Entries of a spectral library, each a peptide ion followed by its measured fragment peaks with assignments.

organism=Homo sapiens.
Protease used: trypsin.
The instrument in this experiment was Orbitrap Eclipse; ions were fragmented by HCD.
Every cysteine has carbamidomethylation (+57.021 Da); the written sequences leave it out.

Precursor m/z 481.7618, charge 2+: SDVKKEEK
m/z:121.361 | rel:6
m/z:122.080 | rel:15
m/z:128.079 | rel:6
m/z:129.101 | rel:40 | ann:y1-H2O
m/z:130.085 | rel:11 | ann:y1-NH3
m/z:132.986 | rel:14
m/z:147.114 | rel:12 | ann:y1
m/z:164.918 | rel:8
m/z:181.536 | rel:10
m/z:181.567 | rel:15
m/z:203.067 | rel:10 | ann:b2
m/z:206.027 | rel:20
m/z:244.076 | rel:16
m/z:258.143 | rel:9 | ann:y2-H2O
m/z:262.890 | rel:9
m/z:276.153 | rel:9 | ann:y2
m/z:323.007 | rel:8
m/z:332.098 | rel:14
m/z:336.065 | rel:16
m/z:354.078 | rel:100
m/z:362.152 | rel:10
m/z:380.731 | rel:22 | ann:y6²⁺
m/z:472.754 | rel:34 | ann:precursor-H2O²⁺
m/z:514.553 | rel:9
m/z:533.298 | rel:22 | ann:y4
m/z:661.399 | rel:16 | ann:y5
m/z:687.364 | rel:10 | ann:b6
Confidence in the match: 99%